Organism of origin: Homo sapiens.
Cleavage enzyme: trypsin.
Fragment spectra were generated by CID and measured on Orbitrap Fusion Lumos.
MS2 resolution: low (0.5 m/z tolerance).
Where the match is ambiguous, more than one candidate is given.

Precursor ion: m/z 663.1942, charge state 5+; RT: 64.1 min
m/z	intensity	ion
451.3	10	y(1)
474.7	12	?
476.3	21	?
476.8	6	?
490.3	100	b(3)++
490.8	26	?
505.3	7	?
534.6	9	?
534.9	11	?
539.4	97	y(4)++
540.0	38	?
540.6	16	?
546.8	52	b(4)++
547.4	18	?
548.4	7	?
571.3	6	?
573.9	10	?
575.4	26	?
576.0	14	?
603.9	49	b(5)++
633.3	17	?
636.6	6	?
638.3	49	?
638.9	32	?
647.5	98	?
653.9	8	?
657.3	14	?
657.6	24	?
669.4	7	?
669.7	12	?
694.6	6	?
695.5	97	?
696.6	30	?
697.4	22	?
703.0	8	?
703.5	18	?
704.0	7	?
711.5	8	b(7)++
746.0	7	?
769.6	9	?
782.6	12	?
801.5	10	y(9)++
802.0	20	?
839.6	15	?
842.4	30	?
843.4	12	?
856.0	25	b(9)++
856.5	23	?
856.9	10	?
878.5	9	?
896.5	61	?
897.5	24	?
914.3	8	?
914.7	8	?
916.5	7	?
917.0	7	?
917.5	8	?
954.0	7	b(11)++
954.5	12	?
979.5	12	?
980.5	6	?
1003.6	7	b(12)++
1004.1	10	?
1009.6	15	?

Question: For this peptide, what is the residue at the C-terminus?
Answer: Lysine, K.

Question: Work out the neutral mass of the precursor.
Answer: First m/z − 1.00728, then × 5: 3310.935 Da.

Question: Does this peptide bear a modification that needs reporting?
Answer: Yes, list a TMTpro tag on the N-terminus, a TMTpro tag on K2, carbamidomethylation on C8, a TMTpro tag on K16 and a TMTpro tag on K18.

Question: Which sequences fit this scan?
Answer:
- (tmtpro)-IK(tmtpro)ELNNTC(cam)EPVVTQPK(tmtpro)PK(tmtpro), 99%

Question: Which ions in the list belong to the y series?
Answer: y1, y4 and y9.

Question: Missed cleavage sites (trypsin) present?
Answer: Uncut after K2; total 1.

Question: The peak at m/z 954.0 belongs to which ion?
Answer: The peak at m/z 954.0 is the ion b(11)++, which here means the first 11 residues (IKELNNTCEPV), charge 2+.